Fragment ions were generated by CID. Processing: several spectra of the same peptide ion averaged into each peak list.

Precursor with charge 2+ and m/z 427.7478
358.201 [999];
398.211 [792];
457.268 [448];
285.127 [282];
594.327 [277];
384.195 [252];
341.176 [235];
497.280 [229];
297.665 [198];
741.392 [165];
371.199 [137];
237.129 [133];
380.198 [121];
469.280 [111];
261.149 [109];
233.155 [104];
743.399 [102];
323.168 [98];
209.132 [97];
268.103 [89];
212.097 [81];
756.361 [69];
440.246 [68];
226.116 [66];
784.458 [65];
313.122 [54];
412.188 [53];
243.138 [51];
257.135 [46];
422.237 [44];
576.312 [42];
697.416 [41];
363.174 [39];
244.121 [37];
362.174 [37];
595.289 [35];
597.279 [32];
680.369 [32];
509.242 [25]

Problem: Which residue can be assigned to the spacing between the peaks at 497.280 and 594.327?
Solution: Delta = 97.047; match: proline (P) (residue mass 97.053).

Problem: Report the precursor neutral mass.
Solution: 853.481 Da = 2 × (m/z − 1.00728).

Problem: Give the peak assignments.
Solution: 261.149 -> y2 +NK; 358.201 -> y3 +P; 457.268 -> y4 +V; 741.392 -> y6 +FH; 371.199 -> y6++; 398.211 -> b3 +LFH; 497.280 -> b4 +V; 594.327 -> b5 +P; 297.665 -> b5++; 243.138 -> y2-H2O; 244.121 -> y2-NH3; 341.176 -> y3-NH3; 440.246 -> y4-NH3; 380.198 -> b3-H2O; 576.312 -> b5-H2O; 469.280 -> a4; 209.132 -> int. HV-CO; 212.097 -> int. PN; 237.129 -> int. HV; 257.135 -> int. FH-CO; 285.127 -> int. FH; 384.195 -> int. FHV

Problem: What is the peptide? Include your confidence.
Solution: LFHVPNK [98%]

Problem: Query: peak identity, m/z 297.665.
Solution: m/z: 297.665 | Ion: b5++ | Description: the first 5 residues (LFHVP), charge 2+

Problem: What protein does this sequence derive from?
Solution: NAD(P)H-quinone oxidoreductase chain 4, chloroplastic (ndhD, P11647), residues 446 to 452.